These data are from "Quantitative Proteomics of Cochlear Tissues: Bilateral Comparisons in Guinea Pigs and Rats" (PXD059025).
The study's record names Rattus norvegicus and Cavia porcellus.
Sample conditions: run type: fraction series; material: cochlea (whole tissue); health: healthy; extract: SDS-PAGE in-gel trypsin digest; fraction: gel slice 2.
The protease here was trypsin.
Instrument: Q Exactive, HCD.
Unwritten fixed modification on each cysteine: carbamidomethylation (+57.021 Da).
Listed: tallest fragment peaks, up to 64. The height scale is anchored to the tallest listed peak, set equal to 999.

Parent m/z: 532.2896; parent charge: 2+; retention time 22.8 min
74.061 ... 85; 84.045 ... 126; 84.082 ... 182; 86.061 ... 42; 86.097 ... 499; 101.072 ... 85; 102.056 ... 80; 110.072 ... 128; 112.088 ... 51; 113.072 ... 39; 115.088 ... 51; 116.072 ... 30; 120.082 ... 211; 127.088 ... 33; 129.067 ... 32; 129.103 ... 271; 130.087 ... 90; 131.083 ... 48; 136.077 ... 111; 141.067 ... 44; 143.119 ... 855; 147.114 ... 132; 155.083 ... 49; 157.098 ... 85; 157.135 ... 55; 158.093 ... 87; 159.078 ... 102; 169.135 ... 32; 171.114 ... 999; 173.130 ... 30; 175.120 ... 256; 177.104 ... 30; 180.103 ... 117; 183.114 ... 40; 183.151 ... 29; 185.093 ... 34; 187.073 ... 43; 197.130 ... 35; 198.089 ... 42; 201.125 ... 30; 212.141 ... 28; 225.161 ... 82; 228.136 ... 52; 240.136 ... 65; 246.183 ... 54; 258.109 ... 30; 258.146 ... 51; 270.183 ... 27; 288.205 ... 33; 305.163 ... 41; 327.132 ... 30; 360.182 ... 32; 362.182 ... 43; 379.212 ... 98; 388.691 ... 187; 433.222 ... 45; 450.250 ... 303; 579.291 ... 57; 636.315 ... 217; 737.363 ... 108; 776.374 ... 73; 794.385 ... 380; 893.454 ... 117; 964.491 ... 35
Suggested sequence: VAVGTGEAGFR (confidence 99%)
Molecular formula: C46H74N14O15
Precursor error: +17.7 ppm
Explained intensity: 72%
Bonds covered: 9 of 10
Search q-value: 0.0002
Neutral mass: 1062.565 Da
Order taken from the database: G9-F10
Matched peaks: 74.061 = imm(T) | 84.045 = imm(E-H2O) | 101.072 = internal AG-CO | 102.056 = imm(E) | 112.088 = imm(R-NH3) | 120.082 = imm(F) | 129.067 = internal AG | 129.103 = internal VG-CO | 131.083 = internal GT-CO | 141.067 = internal GT-H2O | 143.119 = a_2 | 157.098 = internal VG | 158.093 = y_1-NH3 | 159.078 = internal GT | 171.114 = b_2 | 175.120 = y_1 | 187.073 = internal GE | 228.136 = internal AVG | 240.136 = internal VGT-H2O | 258.109 = internal GEA | 258.146 = internal VGT | 270.183 = b_3 | 305.163 = y_2-NH3 | 360.182 = y_7-H2O(2+) | 362.182 = y_3-NH3 | 379.212 = y_3 | 388.691 = y_8-H2O(2+) | 433.222 = y_4-NH3 | 450.250 = y_4 | 579.291 = y_5 | 636.315 = y_6 | 737.363 = y_7 | 776.374 = y_8-H2O | 794.385 = y_8 | 893.454 = y_9 | 964.491 = y_10